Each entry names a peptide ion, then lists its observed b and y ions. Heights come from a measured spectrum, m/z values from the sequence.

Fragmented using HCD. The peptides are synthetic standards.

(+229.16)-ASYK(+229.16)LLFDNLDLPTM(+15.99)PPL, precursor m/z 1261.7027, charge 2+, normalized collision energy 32
(326.207,100) "y3" | (869.993,56) "b11^2"
(926.535,40) "b12^2" | (229.155,28) "y2"
(671.343,14) "y6" | (1025.585,12) "b14^2"
(812.479,7) "b10^2" | (1396.824,7) "b8"
(473.243,6) "y4" | (1099.103,6) "b15^2"
(1738.978,6) "b11" | (755.937,5) "b9^2"
(908.561,5) "b4" | (975.061,5) "b13^2"
(1134.729,5) "b6" | (1021.645,4) "b5"
(1852.062,4) "b12" | (784.427,2) "y7"
(1281.797,2) "b7" | (1510.867,2) "b9"
(1623.951,2) "b10" | (301.207,1) "b1"
(551.303,1) "b3"

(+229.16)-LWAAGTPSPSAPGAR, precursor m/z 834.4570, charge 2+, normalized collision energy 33
(343.254,100) "b1" | (839.437,56) "y9"
(829.477,41) "b6" | (600.371,40) "b3"
(529.334,38) "b2" | (1325.660,37) "y14"
(997.506,35) "y11" | (1139.580,34) "y13"
(1068.543,32) "y12" | (671.408,28) "b4"
(175.119,25) "y1" | (400.230,20) "y4"
(728.429,18) "b5" | (655.352,11) "y7"
(1013.562,11) "b8" | (940.485,8) "y10"
(1268.684,6) "b11"

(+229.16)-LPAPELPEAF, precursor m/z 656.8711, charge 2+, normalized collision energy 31
(850.524,100) "b6" | (737.440,67) "b5"
(463.219,24) "y4" | (511.344,17) "b3"
(343.254,12) "b1" | (1076.619,10) "b8"
(166.086,7) "y1" | (237.123,6) "y2"
(1147.656,2) "b9" | (366.166,1) "y3"
(440.307,1) "b2" | (576.303,1) "y5"

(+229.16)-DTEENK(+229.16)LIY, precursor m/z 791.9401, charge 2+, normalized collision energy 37
(644.861,100) "b7^2" | (588.319,99) "b6^2"
(345.197,55) "b1" | (701.403,50) "b8^2"
(575.287,39) "b3" | (818.373,33) "b5"
(704.330,31) "b4" | (446.245,23) "b2"
(765.507,22) "y4" | (1238.683,18) "y8"
(879.550,13) "y5" | (1008.593,10) "y6"

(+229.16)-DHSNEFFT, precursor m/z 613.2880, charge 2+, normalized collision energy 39
(406.690,100) "b5^2" | (342.169,82) "b4^2"
(482.256,32) "b2" | (345.197,26) "b1"
(812.374,20) "b5" | (569.288,15) "b3"
(683.331,15) "b4" | (267.134,7) "y2"
(480.225,7) "b6^2" | (120.066,3) "y1"
(959.442,3) "b6"

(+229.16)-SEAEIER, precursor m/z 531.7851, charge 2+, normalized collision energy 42
(646.325,100) "b4" | (175.119,95) "y1"
(517.282,31) "b3" | (446.245,25) "b2"
(417.246,24) "y3" | (759.409,23) "b5"
(888.451,21) "b6" | (617.325,18) "y5"
(317.202,11) "b1" | (304.162,8) "y2"
(746.368,4) "y6"

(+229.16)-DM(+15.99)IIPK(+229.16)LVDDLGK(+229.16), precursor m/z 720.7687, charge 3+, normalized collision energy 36
(721.953,100) "y9^2" | (661.408,69) "y4"
(546.381,65) "y3" | (345.197,36) "b1"
(750.449,36) "b9^2" | (807.962,30) "b10^2"
(433.297,25) "y2" | (875.504,24) "y6"
(778.495,20) "y10^2" | (643.401,19) "b7^2"
(1285.795,19) "b7" | (605.317,17) "b3"
(988.588,17) "y7" | (376.276,15) "y1"
(1442.898,15) "y9" | (835.037,13) "y11^2"
(692.936,12) "b8^2" | (492.233,10) "b2"
(586.859,10) "b6^2" | (908.555,8) "y12^2"
(864.505,6) "b11^2" | (893.015,5) "b12^2"
(673.426,4) "y8^2" | (1345.846,2) "y8"
(1785.023,2) "b12"

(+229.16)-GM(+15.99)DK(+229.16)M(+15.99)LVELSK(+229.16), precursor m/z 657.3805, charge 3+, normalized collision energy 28
(711.444,100) "y8^2" | (633.354,72) "b7^2"
(549.254,50) "b3" | (705.434,47) "y4"
(463.308,36) "y2" | (576.392,36) "y3"
(697.875,33) "b8^2" | (583.819,31) "b6^2"
(376.276,28) "y1" | (804.503,25) "y5"
(754.417,22) "b9^2" | (906.512,22) "b4"
(527.277,14) "b5^2" | (917.587,8) "y6"
(287.192,6) "b1" | (453.760,6) "b4^2"
(768.957,6) "y9^2"

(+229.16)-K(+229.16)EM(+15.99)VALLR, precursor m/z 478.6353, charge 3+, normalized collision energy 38
(175.119,100) "y1" | (358.739,33) "b2^2"
(517.309,25) "b5^2" | (571.393,21) "y5"
(472.324,15) "y4" | (294.218,14) "b1^2"
(481.791,12) "b4^2" | (573.852,12) "b6^2"
(288.203,10) "y2" | (401.287,9) "y3"
(432.257,9) "b3^2" | (630.393,6) "b7^2"

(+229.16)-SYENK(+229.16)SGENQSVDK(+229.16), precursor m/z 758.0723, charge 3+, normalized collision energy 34
(376.276,100) "y1" | (491.303,40) "y2"
(734.378,40) "b9^2" | (798.407,40) "b10^2"
(948.971,40) "b13^2" | (841.923,20) "b11^2"

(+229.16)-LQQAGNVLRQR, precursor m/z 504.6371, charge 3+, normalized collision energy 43
(471.313,100) "b2" | (175.119,78) "y1"
(343.254,75) "b1" | (599.371,50) "b3"
(303.178,32) "y2" | (585.329,23) "y10^2"
(841.473,19) "b6" | (727.430,17) "b5"
(670.409,16) "b4" | (842.495,11) "y7"
(336.219,10) "y5^2" | (457.270,10) "y8^2"
(521.299,10) "y9^2" | (669.396,10) "b10^2"
(572.363,8) "y4" | (421.751,7) "y7^2"
(605.367,7) "b9^2" | (913.533,6) "y8"
(671.431,5) "y5" | (286.685,4) "y4^2"
(459.279,4) "y3" | (393.241,3) "y6^2"
(940.541,3) "b7" | (785.474,2) "y6"
(1041.591,2) "y9" | (1053.625,1) "b8"

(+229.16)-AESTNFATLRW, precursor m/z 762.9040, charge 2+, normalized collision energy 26
(660.859,100) "b10^2" | (430.250,28) "b2"
(1095.558,27) "y9" | (1224.601,22) "y10"
(732.373,21) "b5" | (950.478,20) "b7"
(1051.526,19) "b8" | (301.207,18) "b1"
(879.441,13) "b6" | (1164.610,9) "b9"
(646.367,8) "y5" | (1008.526,8) "y8"
(793.436,7) "y6" | (907.478,7) "y7"
(618.330,6) "b4" | (575.330,5) "y4"
(205.097,4) "y1" | (361.198,4) "y2"
(474.282,4) "y3"

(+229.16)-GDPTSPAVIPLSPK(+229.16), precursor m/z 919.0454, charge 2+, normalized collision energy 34
(402.219,100) "b2" | (770.497,94) "y5"
(473.328,79) "y2" | (1067.593,38) "b9"
(954.509,35) "b8" | (560.361,31) "y3"
(687.351,27) "b5" | (855.441,19) "b7"
(883.581,16) "y6" | (376.276,13) "y1"
(600.319,10) "b4" | (1150.740,8) "y9"
(1435.872,7) "y12" | (287.192,4) "b1"
(1364.762,4) "b12" | (982.650,3) "y7"
(1277.730,3) "b11" | (499.271,2) "b3"
(673.445,2) "y4" | (718.440,2) "y12^2"
(1237.772,2) "y10" | (1164.646,1) "b10"

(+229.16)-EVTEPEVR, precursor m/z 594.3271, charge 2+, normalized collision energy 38
(274.187,100) "y2" | (688.371,60) "b4"
(500.283,52) "y4" | (175.119,41) "y1"
(914.467,33) "b6" | (359.213,31) "b1"
(458.281,19) "b2" | (559.329,19) "b3"
(829.441,13) "y7" | (730.373,7) "y6"
(785.424,5) "b5" | (1013.535,4) "b7"
(629.325,3) "y5"